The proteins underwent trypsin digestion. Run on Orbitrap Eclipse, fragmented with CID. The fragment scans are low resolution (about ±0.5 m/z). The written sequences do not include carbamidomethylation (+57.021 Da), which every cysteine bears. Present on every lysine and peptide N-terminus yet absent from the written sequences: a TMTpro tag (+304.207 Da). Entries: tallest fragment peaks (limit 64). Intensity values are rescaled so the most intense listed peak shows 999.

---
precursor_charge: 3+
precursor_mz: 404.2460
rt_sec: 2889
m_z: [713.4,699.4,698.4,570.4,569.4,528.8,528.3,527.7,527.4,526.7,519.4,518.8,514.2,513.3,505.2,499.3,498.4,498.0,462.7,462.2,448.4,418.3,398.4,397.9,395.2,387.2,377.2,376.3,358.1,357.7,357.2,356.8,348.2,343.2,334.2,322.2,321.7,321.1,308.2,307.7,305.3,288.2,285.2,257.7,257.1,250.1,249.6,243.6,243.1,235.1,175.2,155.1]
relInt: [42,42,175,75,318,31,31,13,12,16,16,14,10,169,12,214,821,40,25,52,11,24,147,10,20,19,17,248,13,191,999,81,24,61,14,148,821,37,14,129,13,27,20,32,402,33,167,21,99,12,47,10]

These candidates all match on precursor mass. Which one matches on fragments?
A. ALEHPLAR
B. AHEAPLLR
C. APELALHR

Answer: B, AHEAPLLR.

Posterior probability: 99%
Interpreted peaks: [(175.2, "y1"), (249.6, "y4²⁺"), (257.1, "b2²⁺"), (288.2, "y2"), (321.7, "b3²⁺"), (357.2, "b4²⁺"), (376.3, "b1"), (377.2, "b1 M+1"), (398.4, "precursor-H2O³⁺"), (418.3, "y7²⁺"), (462.2, "b6²⁺"), (498.4, "y4"), (499.3, "y4 M+1"), (513.3, "b2"), (514.2, "b2 M+1"), (569.4, "y5"), (570.4, "y5 M+1"), (698.4, "y6"), (699.4, "y6 M+1"), (713.4, "b4")]